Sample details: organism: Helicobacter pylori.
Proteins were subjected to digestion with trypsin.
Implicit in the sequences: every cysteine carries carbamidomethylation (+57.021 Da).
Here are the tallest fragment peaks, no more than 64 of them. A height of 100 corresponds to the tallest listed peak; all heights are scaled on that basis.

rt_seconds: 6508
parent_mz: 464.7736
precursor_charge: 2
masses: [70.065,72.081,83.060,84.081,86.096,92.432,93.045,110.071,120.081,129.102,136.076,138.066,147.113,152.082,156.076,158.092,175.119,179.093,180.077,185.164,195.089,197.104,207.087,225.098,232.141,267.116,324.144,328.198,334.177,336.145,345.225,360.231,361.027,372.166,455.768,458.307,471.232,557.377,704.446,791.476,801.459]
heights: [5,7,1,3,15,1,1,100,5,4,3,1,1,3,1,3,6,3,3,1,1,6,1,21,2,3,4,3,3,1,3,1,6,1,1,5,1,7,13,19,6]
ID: HSFVILGR
Confidence: confident, 99%
Modifications: none
Elemental formula: C43H69N13O10
Calculated mass: 927.5290 Da
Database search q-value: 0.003
Protein: Aspartate ammonia-lyase (aspA, P56149)
Protein positions: 369-376
Observed mass: 927.533 Da
Specificity: one end was not made by the enzyme
Order not fixed by the main ion series: none
Peak identities: y1 = 175.12, y2 = 232.14, y3 = 345.23, y4 = 458.31, y5 = 557.38, y6 = 704.45, y7 = 791.48, b2 = 225.10, b3 = 372.17, b4 = 471.23, y1-NH3 = 158.09, y3-NH3 = 328.20, b2-H2O = 207.09, a2 = 197.10, precursor-H2O++ = 455.77, int. SFV = 334.18, int. FVI = 360.23, V immonium = 72.08, L/I immonium = 86.10, H immonium = 110.07, F immonium = 120.08